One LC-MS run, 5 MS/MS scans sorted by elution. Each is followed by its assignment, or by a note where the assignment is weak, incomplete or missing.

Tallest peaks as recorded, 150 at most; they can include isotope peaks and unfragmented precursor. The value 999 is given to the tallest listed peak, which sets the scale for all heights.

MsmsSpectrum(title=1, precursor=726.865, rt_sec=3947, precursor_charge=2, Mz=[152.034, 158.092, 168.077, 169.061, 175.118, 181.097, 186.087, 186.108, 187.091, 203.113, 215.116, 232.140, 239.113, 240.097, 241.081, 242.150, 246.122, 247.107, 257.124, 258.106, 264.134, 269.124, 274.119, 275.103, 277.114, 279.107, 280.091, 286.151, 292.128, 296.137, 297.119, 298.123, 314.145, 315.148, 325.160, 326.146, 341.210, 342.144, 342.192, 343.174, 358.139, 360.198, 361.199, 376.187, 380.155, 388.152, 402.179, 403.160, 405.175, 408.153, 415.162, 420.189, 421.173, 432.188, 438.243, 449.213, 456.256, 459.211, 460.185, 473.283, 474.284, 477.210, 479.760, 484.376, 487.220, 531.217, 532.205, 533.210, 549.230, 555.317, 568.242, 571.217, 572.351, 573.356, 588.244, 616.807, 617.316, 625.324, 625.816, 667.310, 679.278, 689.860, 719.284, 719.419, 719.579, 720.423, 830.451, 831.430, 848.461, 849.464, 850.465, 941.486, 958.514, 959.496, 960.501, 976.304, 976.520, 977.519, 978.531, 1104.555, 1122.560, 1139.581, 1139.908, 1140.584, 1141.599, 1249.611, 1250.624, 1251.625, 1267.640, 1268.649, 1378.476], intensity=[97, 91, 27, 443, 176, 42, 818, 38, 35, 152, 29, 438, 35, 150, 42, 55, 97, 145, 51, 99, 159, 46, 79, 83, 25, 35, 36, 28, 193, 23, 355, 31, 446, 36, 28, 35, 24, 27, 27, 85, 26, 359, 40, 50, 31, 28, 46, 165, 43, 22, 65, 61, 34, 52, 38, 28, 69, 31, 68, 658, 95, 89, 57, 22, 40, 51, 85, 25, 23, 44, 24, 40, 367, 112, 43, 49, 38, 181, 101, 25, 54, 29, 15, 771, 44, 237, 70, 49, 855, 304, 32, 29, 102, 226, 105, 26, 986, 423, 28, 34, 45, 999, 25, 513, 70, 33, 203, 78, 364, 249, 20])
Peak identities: 158.092: a2, 168.077: b2-H2O, 169.061: b2-NH3, 175.118: y1, 186.087: b2, 187.091: b2 iso1, 215.116: y2-NH3, 232.140: y2, 240.097: internal QE-H2O, 242.150: internal LQ, 257.124: internal QQ, 258.106: internal QE, 264.134: internal QY-CO, 286.151: a3, 292.128: internal QY, 296.137: b3-H2O, 297.119: b3-NH3, 298.123: b3-NH3 iso1, 314.145: b3, 315.148: b3 iso1, 343.174: y3-NH3, 360.198: y3, 361.199: y3 iso1, 376.187: internal EFV, 403.160: internal YQE-H2O, 405.175: internal QEF, 420.189: internal QQY, 421.173: internal YQE, 449.213: a4, 456.256: y4-NH3, 460.185: b4-NH3, 473.283: y4, 474.284: y4 iso1, 477.210: b4, 479.760: y8-H2O++, 549.230: internal QYQE, 568.242: internal YQEF, 572.351: y5, 573.356: y5 iso1, 588.244: b5-NH3, 625.324: y10-H2O++, 625.816: y10-NH3++, 719.419: y6, 720.423: y6 iso1, 830.451: y7-H2O, 831.430: y7-NH3, 848.461: y7, 849.464: y7 iso1, 850.465: y7 iso2, 958.514: y8-H2O, 959.496: y8-NH3, 960.501: y8-NH3 iso1, 976.520: y8, 977.519: y8 iso1, 978.531: y8 iso2, 1122.560: y9-NH3, 1139.581: y9, 1140.584: y9 iso1, 1250.624: y10-NH3, 1251.625: y10-NH3 iso1, 1267.640: y10, 1268.649: y10 iso1
Peptide matches:
1. GQQYQEFVLQGR 99%
Protein's organism: Cupriavidus metallidurans

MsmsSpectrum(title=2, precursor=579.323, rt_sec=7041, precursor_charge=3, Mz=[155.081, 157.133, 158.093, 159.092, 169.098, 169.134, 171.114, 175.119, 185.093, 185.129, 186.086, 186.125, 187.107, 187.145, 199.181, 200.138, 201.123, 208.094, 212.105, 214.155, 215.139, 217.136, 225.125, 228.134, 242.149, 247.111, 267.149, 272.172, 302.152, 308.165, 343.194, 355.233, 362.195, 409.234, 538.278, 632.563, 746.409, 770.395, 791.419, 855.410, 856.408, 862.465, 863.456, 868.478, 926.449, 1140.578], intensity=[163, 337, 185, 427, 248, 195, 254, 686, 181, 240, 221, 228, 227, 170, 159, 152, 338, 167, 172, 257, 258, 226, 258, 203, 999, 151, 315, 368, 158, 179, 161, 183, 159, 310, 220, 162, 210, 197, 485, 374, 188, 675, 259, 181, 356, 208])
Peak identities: 158.093: y1-NH3, 175.119: y1, 214.155: a2, 225.125: b2-NH3, 242.149: b2, 272.172: y2, 343.194: internal LQT, 355.233: b3, 409.234: y3, 538.278: y4, 791.419: y7-CH4SO, 855.410: y7, 856.408: y7 iso1, 868.478: parent++, 926.449: y8, 1140.578: y10
Peptide matches:
1. IQILQTLAGM(ox)LEHPR 99%
Protein's organism: Cupriavidus metallidurans

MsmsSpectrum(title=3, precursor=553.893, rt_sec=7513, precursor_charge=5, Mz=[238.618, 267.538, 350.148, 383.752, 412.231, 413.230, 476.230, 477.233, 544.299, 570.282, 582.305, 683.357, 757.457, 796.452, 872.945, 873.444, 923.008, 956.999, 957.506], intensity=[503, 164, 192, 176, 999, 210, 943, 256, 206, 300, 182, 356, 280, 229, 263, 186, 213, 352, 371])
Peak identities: 238.618: y4++, 412.231: y4-CH4SO, 413.230: y4-CH4SO iso1, 476.230: y4, 477.233: y4 iso1, 544.299: b13+++, 570.282: b4, 582.305: b14+++, 683.357: b5, 796.452: b6, 872.945: b14++, 873.444: b14++ iso1, 956.999: b16-H2O++, 957.506: b16-H2O++ iso1
Peptide matches:
1. FREHILPDQIHMLNVSFLVPGM(ox)R 90%
Protein's organism: Cupriavidus metallidurans

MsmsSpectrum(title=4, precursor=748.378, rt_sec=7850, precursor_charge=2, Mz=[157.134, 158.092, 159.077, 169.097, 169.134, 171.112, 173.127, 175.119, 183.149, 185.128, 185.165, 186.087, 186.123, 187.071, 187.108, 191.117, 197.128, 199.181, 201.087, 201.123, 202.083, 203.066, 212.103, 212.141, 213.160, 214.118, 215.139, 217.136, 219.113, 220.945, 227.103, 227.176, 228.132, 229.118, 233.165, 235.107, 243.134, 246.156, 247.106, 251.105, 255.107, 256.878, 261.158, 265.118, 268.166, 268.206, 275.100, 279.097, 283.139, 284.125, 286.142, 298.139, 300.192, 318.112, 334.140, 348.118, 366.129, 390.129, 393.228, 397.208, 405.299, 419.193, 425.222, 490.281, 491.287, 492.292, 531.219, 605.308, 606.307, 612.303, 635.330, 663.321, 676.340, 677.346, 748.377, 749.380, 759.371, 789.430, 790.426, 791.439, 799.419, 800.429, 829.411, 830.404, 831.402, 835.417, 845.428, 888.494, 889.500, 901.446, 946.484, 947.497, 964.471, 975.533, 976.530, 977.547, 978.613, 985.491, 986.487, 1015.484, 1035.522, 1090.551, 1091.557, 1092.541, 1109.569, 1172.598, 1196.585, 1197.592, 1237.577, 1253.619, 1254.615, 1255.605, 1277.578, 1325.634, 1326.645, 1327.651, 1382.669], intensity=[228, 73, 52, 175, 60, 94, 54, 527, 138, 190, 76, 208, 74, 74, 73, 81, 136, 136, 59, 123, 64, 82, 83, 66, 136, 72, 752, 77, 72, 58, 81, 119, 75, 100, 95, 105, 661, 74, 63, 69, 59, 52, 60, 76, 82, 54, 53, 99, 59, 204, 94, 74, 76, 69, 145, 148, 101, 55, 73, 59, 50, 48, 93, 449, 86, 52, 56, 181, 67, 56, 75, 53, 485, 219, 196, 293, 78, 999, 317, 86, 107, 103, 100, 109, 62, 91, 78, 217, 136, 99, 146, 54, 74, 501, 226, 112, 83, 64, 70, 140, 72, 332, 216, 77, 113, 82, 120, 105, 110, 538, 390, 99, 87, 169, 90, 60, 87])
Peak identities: 157.134: internal LA-CO, 158.092: y1-NH3, 159.077: internal AD-CO, 169.097: internal SV-H2O, 175.119: y1, 185.128: internal LA, 185.165: internal VL-CO, 187.071: internal AD, 187.108: internal SV, 203.066: internal DS, 213.160: internal VL, 215.139: a2, 243.134: b2, 246.156: y2, 279.097: internal YD, 300.192: internal SVL, 318.112: internal ADM, 348.118: internal YDS-H2O, 366.129: internal YDS, 490.281: y4, 491.287: y4 iso1, 492.292: y4 iso2, 605.308: y5, 606.307: y5 iso1, 676.340: y6, 677.346: y6 iso1, 748.377: parent++, 789.430: y7, 888.494: y8, 889.500: y8 iso1, 975.533: y9, 976.530: y9 iso1, 1090.551: y10, 1091.557: y10 iso1, 1253.619: y11, 1254.615: y11 iso1, 1382.669: y12
Peptide matches:
1. LEYDSVLADMLAR 99%
Protein's organism: Cupriavidus metallidurans

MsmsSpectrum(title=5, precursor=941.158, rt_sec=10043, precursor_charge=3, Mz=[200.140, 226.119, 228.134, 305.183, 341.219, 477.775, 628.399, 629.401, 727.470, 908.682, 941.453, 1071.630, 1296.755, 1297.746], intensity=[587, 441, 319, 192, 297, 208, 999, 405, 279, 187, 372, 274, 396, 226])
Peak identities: 200.140: y2-H2O, 226.119: internal PQ, 305.183: y3, 628.399: y6, 629.401: y6 iso1, 727.470: y7, 1071.630: y10, 1296.755: y12
Peptide matches:
1. TIAWNDPEIGIEWPQMNVVPLLSAK 60%
2. another sequence or form 40%

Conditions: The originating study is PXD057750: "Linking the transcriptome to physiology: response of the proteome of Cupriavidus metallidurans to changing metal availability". This sample is of Cupriavidus metallidurans CH34 origin. Conditions of this sample: medium: Tris-buffered mineral salt medium with sodium gluconate. Protease used: trypsin. The spectra come from Orbitrap Exploris 480, and fragmentation was by HCD.